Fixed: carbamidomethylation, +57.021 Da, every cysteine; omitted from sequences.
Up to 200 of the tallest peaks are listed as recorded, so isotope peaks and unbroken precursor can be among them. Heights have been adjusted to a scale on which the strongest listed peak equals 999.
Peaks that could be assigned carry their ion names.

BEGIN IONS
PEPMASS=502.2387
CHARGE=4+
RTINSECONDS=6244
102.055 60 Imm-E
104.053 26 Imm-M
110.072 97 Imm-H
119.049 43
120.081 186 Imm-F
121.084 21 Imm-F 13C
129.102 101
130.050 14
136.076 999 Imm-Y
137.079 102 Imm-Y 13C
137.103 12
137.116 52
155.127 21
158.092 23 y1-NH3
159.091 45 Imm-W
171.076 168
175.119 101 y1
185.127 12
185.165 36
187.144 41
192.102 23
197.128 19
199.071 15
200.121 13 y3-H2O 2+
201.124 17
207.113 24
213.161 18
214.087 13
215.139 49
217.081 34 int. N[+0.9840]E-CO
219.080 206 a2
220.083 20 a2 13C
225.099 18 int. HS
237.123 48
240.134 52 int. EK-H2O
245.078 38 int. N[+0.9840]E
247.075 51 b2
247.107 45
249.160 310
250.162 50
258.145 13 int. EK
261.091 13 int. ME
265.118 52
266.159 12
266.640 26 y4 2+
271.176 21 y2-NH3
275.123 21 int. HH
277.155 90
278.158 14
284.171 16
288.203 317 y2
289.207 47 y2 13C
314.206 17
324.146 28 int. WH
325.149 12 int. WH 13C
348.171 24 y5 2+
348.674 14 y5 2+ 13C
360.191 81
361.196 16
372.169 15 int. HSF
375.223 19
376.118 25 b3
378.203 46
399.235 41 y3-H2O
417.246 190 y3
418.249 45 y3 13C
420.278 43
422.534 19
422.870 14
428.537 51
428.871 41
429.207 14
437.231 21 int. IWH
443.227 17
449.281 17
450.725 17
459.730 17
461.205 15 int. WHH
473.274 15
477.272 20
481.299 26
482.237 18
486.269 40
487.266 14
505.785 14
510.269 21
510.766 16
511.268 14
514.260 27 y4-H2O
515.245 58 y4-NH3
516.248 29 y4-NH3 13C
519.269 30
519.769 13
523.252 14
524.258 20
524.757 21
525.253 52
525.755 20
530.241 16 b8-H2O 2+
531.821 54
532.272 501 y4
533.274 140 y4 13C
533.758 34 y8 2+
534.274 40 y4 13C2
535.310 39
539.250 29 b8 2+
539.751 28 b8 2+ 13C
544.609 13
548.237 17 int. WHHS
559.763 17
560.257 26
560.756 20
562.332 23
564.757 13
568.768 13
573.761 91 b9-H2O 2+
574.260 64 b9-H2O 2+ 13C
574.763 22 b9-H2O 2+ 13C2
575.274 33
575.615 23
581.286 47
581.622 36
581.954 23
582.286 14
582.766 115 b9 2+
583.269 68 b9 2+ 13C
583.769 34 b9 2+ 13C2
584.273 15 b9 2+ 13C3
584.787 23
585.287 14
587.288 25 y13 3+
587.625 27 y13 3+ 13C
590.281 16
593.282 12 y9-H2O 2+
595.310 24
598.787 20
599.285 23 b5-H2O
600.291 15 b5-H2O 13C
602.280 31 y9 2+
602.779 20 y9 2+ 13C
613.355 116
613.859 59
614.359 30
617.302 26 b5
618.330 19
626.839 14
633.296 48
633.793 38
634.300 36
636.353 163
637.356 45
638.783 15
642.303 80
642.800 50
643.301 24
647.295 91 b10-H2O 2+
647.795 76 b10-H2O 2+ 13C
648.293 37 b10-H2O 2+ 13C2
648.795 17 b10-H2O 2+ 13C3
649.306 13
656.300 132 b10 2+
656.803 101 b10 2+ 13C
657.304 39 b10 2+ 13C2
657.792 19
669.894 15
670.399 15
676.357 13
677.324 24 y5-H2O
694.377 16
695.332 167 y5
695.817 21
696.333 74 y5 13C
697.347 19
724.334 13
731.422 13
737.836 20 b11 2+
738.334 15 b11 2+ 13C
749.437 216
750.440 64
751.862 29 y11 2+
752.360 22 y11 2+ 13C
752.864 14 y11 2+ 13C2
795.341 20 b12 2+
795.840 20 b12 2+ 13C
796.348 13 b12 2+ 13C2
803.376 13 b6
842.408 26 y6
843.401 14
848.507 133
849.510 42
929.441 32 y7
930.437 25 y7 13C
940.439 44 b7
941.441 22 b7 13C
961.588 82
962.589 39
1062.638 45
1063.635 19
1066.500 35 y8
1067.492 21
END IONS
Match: DMEKIWHHSFYN[+0.9840]ELR
How sure: secure, 99%
Mods: deamidation on N12; Molecular formula: C91H128N24O26S; Share of listed intensity explained: 57%; Order taken from the database: D1-M2

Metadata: Sample species: Homo sapiens. Sample conditions: material: prostate tissue, FFPE radical prostatectomy; extract: whole cell protein extract, FASP digest; method: super-SILAC spike-in, SAX fractionation, Q Exactive. Frag. method: HCD.